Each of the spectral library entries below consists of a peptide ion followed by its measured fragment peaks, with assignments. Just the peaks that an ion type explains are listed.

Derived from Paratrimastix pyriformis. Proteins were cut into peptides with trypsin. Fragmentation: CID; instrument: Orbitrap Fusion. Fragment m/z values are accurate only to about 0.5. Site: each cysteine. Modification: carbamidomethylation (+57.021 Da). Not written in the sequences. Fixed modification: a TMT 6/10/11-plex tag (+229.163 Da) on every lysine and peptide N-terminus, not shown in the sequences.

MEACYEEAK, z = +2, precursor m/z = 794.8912
333.33	16	a1+
361.31	32	b1+
376.34	38	y1+
447.33	89	y2+
462.29	26	a2+
490.29	84	b2+
558.43	10	y3-H2O+
561.24	43	b3+
576.41	58	y3+
693.34	15	a4+
705.37	35	y4+
721.30	51	b4+
785.95	75	parent-H2O++
856.52	12	a5+
868.47	43	y5+
884.33	23	b5+
1013.51	75	b6+
1028.56	55	y6+
1099.57	85	y7+
1100.50	14	y7+ isotope
1114.45	14	a7+
1142.64	100	b7+
1210.66	12	y8-H2O+
1213.65	53	b8+
1228.71	64	y8+
Assignment confidence: high, 99%